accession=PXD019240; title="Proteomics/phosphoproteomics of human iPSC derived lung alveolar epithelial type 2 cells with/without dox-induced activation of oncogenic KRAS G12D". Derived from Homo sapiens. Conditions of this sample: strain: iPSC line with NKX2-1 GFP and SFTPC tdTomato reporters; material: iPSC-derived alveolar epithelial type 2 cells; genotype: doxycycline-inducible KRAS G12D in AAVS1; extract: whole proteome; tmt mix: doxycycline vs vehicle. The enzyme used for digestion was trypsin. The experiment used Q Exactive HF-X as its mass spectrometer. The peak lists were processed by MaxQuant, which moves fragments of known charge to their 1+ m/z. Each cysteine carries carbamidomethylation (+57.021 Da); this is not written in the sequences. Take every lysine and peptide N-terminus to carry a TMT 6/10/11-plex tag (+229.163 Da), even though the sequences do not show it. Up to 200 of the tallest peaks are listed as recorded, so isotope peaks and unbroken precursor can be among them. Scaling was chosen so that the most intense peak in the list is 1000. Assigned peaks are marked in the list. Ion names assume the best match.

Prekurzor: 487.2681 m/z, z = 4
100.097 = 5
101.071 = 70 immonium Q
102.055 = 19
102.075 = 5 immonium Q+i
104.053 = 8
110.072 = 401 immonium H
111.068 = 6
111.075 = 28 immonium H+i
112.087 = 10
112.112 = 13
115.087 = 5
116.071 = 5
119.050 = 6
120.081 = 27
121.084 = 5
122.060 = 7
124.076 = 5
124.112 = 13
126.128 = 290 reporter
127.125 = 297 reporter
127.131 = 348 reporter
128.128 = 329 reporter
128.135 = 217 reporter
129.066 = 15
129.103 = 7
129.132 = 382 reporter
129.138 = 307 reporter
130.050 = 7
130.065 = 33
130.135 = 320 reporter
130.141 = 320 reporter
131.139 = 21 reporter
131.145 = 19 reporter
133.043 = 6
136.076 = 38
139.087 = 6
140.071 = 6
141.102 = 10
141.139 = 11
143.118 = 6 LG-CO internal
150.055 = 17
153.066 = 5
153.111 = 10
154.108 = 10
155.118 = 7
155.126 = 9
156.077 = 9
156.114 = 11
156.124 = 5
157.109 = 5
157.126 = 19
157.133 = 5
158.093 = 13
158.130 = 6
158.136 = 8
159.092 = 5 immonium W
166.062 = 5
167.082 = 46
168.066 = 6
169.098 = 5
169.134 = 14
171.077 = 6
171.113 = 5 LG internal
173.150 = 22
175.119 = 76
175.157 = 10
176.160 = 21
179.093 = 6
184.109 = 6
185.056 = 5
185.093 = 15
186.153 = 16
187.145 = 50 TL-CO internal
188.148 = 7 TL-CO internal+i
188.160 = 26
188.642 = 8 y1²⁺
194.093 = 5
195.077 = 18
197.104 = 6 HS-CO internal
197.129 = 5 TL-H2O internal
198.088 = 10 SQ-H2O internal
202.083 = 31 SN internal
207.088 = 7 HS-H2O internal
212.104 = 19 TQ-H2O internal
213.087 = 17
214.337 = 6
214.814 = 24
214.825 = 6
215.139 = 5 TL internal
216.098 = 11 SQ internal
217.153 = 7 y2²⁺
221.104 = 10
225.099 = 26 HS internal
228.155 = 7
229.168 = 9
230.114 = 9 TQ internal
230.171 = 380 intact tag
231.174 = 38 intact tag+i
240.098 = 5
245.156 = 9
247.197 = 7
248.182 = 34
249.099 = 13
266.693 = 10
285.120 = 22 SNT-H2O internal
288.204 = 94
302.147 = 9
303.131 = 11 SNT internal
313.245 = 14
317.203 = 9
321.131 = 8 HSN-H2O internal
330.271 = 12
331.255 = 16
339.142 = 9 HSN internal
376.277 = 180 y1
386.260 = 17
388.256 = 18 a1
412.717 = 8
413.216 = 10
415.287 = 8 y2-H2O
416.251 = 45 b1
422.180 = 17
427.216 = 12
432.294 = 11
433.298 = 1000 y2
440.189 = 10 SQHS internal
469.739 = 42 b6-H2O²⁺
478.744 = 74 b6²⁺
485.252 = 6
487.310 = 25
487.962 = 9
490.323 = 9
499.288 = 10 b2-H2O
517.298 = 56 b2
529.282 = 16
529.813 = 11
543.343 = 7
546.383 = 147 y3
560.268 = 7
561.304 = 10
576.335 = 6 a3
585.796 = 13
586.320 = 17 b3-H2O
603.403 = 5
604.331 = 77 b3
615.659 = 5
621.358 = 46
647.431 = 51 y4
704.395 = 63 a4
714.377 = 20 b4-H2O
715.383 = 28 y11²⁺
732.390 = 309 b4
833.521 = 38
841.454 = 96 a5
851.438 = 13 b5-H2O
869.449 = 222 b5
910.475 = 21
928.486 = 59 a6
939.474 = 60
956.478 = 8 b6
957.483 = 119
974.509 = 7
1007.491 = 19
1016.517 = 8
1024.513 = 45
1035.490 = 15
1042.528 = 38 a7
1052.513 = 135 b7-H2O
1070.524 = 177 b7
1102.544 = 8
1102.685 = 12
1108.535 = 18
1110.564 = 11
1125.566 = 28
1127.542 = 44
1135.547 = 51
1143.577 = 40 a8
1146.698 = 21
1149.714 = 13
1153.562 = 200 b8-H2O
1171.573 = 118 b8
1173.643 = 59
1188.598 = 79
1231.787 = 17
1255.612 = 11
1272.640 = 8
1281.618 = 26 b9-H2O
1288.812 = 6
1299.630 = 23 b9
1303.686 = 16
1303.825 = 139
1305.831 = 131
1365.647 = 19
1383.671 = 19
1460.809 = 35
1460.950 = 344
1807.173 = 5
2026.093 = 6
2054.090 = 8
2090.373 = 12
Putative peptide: WTSQHSNTQTLGK
Est. probability: 99%
Close rivals: none close
Theoretical neutral mass: 1945.0423 Da | Intensity explained: 73% | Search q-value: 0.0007 | Species: Homo sapiens